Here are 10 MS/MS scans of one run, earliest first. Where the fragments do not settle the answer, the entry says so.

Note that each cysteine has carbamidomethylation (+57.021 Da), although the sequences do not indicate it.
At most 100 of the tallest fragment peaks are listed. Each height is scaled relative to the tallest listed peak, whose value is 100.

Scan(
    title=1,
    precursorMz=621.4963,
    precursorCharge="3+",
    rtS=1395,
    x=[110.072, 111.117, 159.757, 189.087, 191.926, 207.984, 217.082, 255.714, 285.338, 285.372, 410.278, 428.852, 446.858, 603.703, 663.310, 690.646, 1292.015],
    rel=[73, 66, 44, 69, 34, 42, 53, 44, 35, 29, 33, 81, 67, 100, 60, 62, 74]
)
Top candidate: none found

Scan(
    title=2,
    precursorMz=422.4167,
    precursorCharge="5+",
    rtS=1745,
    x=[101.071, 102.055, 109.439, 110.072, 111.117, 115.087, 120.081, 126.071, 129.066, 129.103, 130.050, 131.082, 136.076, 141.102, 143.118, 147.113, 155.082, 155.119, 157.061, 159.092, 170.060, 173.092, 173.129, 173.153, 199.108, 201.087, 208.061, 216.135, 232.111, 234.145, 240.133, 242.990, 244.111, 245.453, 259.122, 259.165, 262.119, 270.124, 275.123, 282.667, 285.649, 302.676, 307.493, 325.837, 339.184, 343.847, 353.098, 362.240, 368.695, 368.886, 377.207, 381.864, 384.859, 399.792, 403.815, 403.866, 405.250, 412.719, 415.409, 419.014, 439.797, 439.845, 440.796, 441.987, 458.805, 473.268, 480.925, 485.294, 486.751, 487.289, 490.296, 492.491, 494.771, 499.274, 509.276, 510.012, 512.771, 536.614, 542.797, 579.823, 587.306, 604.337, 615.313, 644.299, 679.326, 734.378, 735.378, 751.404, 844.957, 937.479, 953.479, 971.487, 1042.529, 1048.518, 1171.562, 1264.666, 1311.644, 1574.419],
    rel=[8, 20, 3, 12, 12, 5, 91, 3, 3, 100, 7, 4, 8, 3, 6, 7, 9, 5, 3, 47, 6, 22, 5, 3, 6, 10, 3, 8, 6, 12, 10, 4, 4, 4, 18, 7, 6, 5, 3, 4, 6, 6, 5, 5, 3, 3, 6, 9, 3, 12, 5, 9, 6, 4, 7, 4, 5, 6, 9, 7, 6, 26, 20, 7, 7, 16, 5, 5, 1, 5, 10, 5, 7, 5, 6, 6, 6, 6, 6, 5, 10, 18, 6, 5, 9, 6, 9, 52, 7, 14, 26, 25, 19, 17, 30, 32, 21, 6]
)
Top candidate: AEKNRKDAEEWFNQKSK (prob. 0.98)
Modifications: none
Chemical formula: C91H142N28O30
Precursor mass error: +1.2 ppm
Bonds covered: 9 of 16
Protein match: Keratin, type I cytoskeletal 10 (Krt10, P02535)
Residues: 327-343
Residues whose order the peaks leave open: A1-E2, K3-E9
Peak assignments: [(101.071, "imm Q"), (102.055, "imm E"), (120.081, "imm F"), (129.103, "y1-H2O"), (147.113, "y1"), (159.092, "imm W"), (173.092, "a2"), (201.087, "b2"), (216.135, "y2-H2O"), (234.145, "y2"), (302.676, "y5 2+"), (362.240, "y3"), (412.719, "b7-H2O 2+"), (419.014, "precursor-NH3 5+"), (473.268, "y4-NH3"), (490.296, "y4"), (512.771, "b9-H2O 2+"), (587.306, "y5-NH3"), (604.337, "y5"), (679.326, "b11 2+"), (734.378, "y6-NH3"), (751.404, "y6"), (937.479, "y7"), (1042.529, "b9"), (1048.518, "y8-H2O"), (1171.562, "b10")]

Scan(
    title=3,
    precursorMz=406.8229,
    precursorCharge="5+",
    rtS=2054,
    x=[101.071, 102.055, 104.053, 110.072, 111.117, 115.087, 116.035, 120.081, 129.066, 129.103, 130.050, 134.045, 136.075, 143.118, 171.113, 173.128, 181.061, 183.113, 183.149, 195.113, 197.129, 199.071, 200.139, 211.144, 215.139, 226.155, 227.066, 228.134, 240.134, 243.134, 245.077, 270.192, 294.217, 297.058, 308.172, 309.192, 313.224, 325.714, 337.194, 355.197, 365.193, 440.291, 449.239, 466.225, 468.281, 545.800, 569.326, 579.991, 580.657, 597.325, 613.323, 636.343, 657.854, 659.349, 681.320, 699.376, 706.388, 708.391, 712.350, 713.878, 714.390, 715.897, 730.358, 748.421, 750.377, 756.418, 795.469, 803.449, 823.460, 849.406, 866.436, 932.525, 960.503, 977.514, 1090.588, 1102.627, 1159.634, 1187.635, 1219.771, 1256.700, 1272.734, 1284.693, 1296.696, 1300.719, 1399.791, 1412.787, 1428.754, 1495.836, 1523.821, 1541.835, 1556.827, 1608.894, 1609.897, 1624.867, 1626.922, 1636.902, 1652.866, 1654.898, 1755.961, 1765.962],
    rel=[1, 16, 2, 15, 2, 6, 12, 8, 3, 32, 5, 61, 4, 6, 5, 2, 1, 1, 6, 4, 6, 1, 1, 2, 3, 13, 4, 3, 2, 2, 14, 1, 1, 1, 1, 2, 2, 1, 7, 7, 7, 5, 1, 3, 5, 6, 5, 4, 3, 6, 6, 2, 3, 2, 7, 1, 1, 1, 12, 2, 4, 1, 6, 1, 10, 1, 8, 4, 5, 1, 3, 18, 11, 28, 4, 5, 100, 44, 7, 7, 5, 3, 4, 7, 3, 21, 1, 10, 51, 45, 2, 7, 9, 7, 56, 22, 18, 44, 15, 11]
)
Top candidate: IGGLHCRPAKPLPKEIED (prob. 0.90)
Modifications: only the fixed ones
Chemical formula: C89H148N26O26S
Precursor mass error: +0.1 ppm
Bonds covered: 7 of 17
Protein match: UDP-glucuronosyltransferase (Ugt2b34, Q8K154)
Residues: 280-297
Residues whose order the peaks leave open: I1-G2, L4-K10, P13-E15, I16-E17
Peak assignments: [(102.055, "imm E"), (110.072, "imm H"), (116.035, "y1-H2O"), (134.045, "y1"), (143.118, "a2"), (171.113, "b2"), (200.139, "a3"), (228.134, "b3"), (245.077, "y2-H2O"), (308.172, "int(GLH)"), (355.197, "int(PKE)"), (365.193, "int(GGLH)"), (468.281, "int(LPKE)"), (545.800, "b10 2+"), (597.325, "int(PKEIE)"), (712.350, "y6-H2O"), (730.358, "y6"), (1090.588, "b10"), (1187.635, "b11"), (1272.734, "a12"), (1300.719, "b12"), (1626.922, "a15"), (1636.902, "b15-H2O"), (1654.898, "b15")]

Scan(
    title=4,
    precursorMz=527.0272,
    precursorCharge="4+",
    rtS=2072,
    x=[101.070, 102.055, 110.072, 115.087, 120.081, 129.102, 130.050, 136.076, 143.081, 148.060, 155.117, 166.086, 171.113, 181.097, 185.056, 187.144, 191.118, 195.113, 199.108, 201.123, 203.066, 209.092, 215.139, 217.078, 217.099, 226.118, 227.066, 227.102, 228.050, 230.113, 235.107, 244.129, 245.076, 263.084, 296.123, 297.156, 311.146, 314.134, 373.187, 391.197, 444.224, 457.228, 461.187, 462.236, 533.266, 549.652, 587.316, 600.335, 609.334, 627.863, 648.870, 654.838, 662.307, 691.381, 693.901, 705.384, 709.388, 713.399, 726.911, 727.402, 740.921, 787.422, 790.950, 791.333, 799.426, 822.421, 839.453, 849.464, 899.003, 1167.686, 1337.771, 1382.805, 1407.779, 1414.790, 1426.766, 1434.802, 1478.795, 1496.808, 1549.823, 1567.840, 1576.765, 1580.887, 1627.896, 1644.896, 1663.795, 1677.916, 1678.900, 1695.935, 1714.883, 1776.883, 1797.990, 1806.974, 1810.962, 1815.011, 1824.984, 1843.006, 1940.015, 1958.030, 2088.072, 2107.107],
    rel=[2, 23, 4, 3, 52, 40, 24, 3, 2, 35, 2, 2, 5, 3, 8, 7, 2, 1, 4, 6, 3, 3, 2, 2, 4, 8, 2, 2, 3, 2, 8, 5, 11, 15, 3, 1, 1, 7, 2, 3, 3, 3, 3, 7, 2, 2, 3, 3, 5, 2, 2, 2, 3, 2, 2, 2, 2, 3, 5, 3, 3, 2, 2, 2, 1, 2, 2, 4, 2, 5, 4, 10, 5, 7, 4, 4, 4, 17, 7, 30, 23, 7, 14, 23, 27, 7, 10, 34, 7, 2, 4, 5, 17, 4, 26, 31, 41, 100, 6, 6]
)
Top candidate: FDKAAEEVKRLKTQPTDE (prob. 0.90)
Modifications: none
Chemical formula: C91H149N25O32
Precursor mass error: -0.2 ppm
Bonds covered: 7 of 17
Protein match: Acyl-CoA-binding protein (Dbi, P31786)
Residues: 6-23
Residues whose order the peaks leave open: F1-K3, E7-Q14, P15-T16
Peak assignments: [(101.070, "imm Q"), (102.055, "imm E"), (115.087, "int(AA-CO)"), (120.081, "imm F"), (130.050, "y1-H2O"), (143.081, "int(AA)"), (148.060, "y1"), (171.113, "int(PT-CO)"), (181.097, "int(PT-H2O)"), (199.108, "int(PT)"), (226.118, "int(QP)"), (230.113, "int(TQ)"), (235.107, "a2"), (244.129, "int(DK)"), (245.076, "y2-H2O"), (263.084, "y2"), (296.123, "int(PTD-H2O)"), (314.134, "int(PTD)"), (373.187, "b3-H2O"), (391.197, "b3"), (444.224, "b4-H2O"), (457.228, "y8-H2O 2+"), (461.187, "y4"), (462.236, "b4"), (533.266, "b5"), (648.870, "y11-H2O 2+"), (662.307, "b6"), (713.399, "y12-H2O 2+"), (822.421, "y14 2+"), (1426.766, "y12-NH3"), (1627.896, "b14-NH3"), (1644.896, "b14"), (1714.883, "y15"), (1815.011, "a16"), (1824.984, "b16-H2O"), (1843.006, "b16"), (1940.015, "b17-H2O"), (1958.030, "b17")]

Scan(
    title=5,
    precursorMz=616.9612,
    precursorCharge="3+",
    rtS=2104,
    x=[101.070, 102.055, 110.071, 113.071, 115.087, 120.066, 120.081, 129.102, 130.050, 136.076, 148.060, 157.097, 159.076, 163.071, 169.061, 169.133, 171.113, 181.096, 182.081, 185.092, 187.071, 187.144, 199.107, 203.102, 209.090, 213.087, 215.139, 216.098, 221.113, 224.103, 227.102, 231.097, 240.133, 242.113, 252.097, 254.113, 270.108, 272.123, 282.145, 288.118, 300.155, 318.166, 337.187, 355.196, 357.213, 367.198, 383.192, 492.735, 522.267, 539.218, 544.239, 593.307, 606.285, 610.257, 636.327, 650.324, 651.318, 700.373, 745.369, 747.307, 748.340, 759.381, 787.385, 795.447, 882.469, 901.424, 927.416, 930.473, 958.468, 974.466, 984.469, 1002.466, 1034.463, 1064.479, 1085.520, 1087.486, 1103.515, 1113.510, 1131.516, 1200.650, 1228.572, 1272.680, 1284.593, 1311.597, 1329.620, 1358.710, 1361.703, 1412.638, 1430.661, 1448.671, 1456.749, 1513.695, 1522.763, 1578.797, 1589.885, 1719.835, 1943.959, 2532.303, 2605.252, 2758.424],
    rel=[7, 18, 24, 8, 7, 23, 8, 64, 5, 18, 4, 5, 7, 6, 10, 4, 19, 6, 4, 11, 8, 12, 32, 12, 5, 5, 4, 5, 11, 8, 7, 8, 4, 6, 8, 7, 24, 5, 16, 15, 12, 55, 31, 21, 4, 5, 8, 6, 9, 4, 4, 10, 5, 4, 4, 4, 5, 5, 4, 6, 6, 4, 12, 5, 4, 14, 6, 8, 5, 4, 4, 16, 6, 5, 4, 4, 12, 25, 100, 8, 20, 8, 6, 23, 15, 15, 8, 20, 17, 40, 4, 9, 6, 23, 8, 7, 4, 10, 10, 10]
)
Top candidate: EGTLPSSIHAGHNTEPTT (prob. 0.99)
Modifications: none
Chemical formula: C77H121N23O30
Precursor mass error: -1.7 ppm
Bonds covered: 10 of 17
Protein match: V-set and immunoglobulin domain-containing protein 1 (Vsig1, Q9D2J4)
Residues: 300-317
Residues whose order the peaks leave open: P5-I8, A10-N13, T14-E15
Peak assignments: [(102.055, "a1"), (110.071, "imm H"), (120.066, "y1"), (159.076, "a2"), (169.061, "b2-H2O"), (187.071, "b2"), (203.102, "y2-H2O"), (221.113, "y2"), (254.113, "int(PSS-H2O)"), (270.108, "b3-H2O"), (272.123, "int(PSS)"), (288.118, "b3"), (300.155, "y3-H2O"), (318.166, "y3"), (383.192, "b4-H2O"), (522.267, "int(PSSIH)"), (593.307, "int(PSSIHA)"), (651.318, "b13 2+"), (927.416, "y9"), (1064.479, "y10"), (1284.593, "b13-NH3"), (1430.661, "y14-H2O"), (1448.671, "y14"), (1513.695, "b15-H2O"), (1719.835, "y17")]

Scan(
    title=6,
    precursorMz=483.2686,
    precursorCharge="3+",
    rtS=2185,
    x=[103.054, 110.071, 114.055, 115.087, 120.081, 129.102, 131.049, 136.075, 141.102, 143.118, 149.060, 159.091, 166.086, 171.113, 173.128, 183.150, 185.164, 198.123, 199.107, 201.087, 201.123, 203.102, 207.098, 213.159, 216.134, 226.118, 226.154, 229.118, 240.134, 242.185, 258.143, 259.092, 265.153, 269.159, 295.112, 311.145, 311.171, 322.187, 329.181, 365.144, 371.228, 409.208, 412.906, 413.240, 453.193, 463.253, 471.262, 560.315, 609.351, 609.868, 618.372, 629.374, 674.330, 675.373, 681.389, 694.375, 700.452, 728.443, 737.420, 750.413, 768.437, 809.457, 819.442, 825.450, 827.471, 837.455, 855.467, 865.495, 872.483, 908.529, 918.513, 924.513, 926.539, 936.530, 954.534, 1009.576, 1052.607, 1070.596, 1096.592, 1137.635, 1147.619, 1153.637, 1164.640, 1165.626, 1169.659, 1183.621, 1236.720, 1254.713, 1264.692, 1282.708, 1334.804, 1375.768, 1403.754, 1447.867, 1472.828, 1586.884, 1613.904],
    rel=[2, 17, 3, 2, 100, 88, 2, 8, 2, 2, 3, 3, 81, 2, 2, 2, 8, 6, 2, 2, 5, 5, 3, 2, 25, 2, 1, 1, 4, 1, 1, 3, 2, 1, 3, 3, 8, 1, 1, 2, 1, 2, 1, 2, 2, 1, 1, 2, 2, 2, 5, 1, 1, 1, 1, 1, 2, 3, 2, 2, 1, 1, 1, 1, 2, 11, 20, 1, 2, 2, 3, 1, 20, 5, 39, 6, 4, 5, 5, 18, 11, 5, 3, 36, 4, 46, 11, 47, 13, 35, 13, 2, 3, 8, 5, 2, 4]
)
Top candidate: (+42.01)-ASKPEKRVASSVF (prob. 0.90)
Modifications: acetylation on the N-terminus
Chemical formula: C64H106N18O20
Precursor mass error: +0.6 ppm
Bonds covered: 7 of 12
Protein match: Filamin-binding LIM protein 1 (Fblim1, Q71FD7)
Residues: 2-14
Residues whose order the peaks leave open: P4-A9
Peak assignments: [(114.055, "b1"), (120.081, "imm F"), (143.118, "int(VA-CO)"), (166.086, "y1"), (171.113, "int(VA)"), (198.123, "int(SK-H2O)"), (201.087, "b2"), (216.134, "int(SK)"), (226.154, "int(KP)"), (240.134, "int(EK-H2O)"), (258.143, "int(EK)"), (265.153, "y2"), (311.171, "b3-H2O"), (329.181, "b3"), (409.208, "b4-NH3"), (560.315, "y10 2+"), (1009.576, "b9"), (1096.592, "b10"), (1165.626, "b11-H2O"), (1183.621, "b11"), (1254.713, "a12"), (1264.692, "b12-H2O"), (1282.708, "b12")]

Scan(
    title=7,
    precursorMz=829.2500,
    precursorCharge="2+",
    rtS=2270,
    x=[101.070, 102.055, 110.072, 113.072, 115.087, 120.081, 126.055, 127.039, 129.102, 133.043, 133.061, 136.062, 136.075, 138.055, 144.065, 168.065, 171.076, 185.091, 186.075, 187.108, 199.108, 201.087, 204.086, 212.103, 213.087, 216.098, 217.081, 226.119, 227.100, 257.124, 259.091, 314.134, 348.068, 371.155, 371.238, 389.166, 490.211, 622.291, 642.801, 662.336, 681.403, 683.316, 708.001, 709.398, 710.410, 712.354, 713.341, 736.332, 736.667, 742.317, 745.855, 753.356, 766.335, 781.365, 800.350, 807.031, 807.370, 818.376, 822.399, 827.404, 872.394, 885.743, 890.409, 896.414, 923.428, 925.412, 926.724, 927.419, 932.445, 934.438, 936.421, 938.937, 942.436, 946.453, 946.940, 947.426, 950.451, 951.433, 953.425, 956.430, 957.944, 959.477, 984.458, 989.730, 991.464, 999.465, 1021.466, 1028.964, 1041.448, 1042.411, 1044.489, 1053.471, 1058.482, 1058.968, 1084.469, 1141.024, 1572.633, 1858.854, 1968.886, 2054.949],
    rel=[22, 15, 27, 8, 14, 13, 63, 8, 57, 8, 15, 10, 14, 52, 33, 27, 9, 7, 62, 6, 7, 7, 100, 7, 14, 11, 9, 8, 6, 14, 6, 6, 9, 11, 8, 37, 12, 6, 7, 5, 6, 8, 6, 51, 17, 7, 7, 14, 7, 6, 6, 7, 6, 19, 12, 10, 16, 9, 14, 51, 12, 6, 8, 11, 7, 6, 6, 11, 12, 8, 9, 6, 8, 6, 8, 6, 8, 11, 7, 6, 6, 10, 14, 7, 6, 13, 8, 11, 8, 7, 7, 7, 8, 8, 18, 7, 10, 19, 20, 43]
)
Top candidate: no reliable match

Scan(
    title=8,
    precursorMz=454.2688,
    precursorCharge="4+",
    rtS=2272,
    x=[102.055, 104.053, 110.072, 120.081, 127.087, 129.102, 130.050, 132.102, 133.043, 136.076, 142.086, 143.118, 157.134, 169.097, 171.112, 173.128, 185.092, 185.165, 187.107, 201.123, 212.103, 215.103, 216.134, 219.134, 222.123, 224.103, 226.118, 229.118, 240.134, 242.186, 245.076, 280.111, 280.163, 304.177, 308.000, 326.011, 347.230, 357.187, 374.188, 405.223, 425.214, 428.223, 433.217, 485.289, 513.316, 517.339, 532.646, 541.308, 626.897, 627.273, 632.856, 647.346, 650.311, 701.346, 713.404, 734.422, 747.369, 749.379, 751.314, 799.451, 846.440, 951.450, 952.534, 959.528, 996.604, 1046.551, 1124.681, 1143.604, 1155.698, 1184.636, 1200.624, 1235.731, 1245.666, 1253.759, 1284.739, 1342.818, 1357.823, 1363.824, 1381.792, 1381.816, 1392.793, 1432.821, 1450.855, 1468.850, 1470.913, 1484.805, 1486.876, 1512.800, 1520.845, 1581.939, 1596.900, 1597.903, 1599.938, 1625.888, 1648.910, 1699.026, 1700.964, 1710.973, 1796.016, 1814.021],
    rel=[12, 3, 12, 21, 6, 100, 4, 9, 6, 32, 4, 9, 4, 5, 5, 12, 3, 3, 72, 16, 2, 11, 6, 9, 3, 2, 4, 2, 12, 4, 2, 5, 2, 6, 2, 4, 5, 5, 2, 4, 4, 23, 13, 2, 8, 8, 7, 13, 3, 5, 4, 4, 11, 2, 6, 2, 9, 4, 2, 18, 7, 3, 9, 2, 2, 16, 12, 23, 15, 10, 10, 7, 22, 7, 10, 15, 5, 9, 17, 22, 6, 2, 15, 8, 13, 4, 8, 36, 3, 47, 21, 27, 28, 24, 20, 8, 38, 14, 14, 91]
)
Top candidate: DVEKNNSRIKLGLKSL (prob. 0.95)
Modifications: none
Chemical formula: C78H140N24O25
Precursor mass error: +2.2 ppm
Bonds covered: 9 of 15
Residues whose order the peaks leave open: N5-K10, G12-L13
Peak assignments: [(102.055, "imm E"), (132.102, "y1"), (187.107, "a2"), (201.123, "y2-H2O"), (215.103, "b2"), (219.134, "y2"), (347.230, "y3"), (357.187, "int(KNN)"), (517.339, "y5"), (532.646, "b14 3+"), (734.422, "b13 2+"), (1184.636, "b10"), (1342.818, "y12"), (1470.913, "y13"), (1581.939, "y14-H2O"), (1699.026, "y15")]

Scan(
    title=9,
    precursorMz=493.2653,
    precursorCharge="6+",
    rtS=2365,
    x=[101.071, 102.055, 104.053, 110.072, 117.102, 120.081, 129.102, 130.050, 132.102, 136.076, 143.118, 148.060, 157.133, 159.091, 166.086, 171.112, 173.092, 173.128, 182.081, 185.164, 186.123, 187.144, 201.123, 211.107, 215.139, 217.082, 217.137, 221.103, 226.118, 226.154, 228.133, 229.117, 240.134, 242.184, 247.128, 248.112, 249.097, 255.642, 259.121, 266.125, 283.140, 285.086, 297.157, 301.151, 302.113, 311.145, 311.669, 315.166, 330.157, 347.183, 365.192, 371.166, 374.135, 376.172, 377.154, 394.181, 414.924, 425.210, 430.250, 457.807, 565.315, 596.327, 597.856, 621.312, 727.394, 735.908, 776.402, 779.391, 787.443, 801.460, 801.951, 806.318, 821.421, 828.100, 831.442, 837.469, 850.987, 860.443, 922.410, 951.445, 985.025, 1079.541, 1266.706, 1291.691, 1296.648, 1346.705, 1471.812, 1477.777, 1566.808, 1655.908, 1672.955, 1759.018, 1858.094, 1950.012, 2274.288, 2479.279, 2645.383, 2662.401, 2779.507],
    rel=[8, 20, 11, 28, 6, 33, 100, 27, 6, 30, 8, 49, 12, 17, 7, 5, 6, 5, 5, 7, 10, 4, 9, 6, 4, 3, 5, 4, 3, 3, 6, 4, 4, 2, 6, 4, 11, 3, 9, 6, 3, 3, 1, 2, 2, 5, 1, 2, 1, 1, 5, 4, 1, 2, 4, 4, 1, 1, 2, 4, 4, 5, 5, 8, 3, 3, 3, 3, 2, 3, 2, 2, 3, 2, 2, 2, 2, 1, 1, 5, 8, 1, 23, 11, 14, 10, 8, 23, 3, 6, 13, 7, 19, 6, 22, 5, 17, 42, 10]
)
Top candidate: none found

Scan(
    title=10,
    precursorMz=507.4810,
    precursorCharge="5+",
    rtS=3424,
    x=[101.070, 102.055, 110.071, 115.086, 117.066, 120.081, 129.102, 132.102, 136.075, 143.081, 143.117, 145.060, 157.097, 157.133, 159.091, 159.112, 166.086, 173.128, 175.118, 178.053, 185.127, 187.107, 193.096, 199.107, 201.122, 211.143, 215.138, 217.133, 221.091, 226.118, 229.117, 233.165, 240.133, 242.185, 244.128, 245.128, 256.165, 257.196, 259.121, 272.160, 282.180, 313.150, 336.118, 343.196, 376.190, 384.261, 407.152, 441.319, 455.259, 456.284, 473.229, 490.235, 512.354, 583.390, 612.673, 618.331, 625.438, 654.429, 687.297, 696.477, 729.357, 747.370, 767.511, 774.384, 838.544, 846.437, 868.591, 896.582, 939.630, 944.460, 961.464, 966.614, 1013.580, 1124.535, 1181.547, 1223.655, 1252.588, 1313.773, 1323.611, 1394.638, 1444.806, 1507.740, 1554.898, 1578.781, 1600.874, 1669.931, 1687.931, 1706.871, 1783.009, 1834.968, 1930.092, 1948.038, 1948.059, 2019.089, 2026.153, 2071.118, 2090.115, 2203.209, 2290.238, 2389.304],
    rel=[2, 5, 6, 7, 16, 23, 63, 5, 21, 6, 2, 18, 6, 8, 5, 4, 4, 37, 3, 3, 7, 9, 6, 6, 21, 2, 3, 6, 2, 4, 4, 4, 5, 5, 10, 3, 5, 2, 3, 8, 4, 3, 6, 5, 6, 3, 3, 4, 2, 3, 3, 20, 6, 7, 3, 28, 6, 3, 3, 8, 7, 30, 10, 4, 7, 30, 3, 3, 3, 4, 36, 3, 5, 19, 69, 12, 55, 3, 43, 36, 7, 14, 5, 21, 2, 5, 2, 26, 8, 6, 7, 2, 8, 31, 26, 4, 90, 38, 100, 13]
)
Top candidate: no confident match

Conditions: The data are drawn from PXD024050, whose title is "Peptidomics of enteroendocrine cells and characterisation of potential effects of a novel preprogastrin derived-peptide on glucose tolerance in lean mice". Species of origin: Mus musculus. The workflow contained no protease digestion step. These spectra were measured on Q Exactive.